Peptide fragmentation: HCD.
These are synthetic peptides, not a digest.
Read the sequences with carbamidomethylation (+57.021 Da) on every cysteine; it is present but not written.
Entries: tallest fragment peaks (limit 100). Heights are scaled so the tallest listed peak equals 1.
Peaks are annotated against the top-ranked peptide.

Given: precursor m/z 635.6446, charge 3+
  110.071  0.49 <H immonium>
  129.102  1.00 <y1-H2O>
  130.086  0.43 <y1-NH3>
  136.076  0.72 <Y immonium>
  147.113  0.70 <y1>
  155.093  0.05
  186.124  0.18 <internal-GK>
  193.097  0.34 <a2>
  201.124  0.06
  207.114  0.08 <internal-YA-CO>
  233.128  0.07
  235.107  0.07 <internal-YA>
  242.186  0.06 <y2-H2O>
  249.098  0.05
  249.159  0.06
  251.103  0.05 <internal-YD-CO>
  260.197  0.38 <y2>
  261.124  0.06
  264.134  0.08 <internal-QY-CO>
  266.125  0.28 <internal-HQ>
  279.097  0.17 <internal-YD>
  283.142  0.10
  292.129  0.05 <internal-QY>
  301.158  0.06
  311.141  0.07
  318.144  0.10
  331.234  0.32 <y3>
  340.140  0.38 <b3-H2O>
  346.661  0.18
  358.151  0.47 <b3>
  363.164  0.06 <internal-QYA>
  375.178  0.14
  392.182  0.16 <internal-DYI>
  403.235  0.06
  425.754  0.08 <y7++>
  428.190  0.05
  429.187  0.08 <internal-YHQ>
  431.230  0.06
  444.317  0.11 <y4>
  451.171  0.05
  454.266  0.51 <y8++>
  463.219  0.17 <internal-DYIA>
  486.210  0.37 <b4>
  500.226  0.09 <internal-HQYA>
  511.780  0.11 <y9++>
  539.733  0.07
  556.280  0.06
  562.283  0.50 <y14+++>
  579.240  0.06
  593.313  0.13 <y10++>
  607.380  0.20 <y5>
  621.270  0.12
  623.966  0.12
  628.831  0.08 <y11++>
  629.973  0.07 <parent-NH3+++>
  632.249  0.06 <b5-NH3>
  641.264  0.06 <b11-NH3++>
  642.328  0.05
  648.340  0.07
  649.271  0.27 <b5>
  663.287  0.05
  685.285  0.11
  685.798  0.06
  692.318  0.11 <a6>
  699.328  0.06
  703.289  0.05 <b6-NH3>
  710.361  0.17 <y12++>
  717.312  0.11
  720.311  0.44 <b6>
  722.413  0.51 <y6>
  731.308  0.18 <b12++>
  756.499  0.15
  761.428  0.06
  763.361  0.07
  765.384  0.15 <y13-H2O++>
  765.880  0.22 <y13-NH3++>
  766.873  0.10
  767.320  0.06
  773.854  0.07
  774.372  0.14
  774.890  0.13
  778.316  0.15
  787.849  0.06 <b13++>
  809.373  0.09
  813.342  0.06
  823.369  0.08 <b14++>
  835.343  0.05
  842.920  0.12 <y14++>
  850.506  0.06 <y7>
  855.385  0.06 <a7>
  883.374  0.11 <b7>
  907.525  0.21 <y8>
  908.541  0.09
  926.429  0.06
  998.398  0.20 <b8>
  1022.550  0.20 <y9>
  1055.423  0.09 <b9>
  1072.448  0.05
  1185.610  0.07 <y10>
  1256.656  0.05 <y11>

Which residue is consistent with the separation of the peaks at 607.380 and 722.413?
Peak-to-peak difference 115.033; matches aspartate (D), residue mass 115.027.

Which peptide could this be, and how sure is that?
#1 GYHQYAYDGKDYIALK 99%